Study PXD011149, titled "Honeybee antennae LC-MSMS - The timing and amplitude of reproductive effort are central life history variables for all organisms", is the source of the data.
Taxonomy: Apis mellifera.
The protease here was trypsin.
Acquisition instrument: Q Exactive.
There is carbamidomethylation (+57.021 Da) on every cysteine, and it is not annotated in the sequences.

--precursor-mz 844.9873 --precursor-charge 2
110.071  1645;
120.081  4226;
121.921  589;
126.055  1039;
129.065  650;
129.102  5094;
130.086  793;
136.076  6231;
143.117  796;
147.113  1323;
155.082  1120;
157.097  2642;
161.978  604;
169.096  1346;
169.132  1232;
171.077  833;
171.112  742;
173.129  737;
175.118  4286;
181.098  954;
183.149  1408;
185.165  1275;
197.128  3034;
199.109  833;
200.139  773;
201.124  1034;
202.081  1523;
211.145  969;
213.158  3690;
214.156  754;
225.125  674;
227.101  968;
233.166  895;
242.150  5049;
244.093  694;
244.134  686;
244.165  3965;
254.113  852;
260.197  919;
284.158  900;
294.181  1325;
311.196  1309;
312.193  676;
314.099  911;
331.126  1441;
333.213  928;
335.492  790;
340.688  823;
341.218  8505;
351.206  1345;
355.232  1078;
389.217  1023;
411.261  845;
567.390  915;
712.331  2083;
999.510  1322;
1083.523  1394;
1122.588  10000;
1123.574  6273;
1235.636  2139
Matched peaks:
- 147.113: y1
- 260.197: y2
- 712.331: y5
- 1122.588: y9
- 213.158: b2
- 341.218: b3
- 567.390: b5
- 129.102: y1-H2O
- 130.086: y1-NH3
- 185.165: a2
- 294.181: internal LPT-H2O
- 312.193: internal LPT
- 355.232: internal LQI
- 411.261: internal PTLV
- 136.076: imm(Y)
Top hit: VLQILPTLVCYEIK
Est. probability: 90%
Not ruled out: none in contention
Theoretical neutral mass: 1687.9583 Da
Precursor error: +1.1 ppm
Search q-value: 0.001
Order not fixed by the main ion series: V1-L2, P6-V9, C10-E12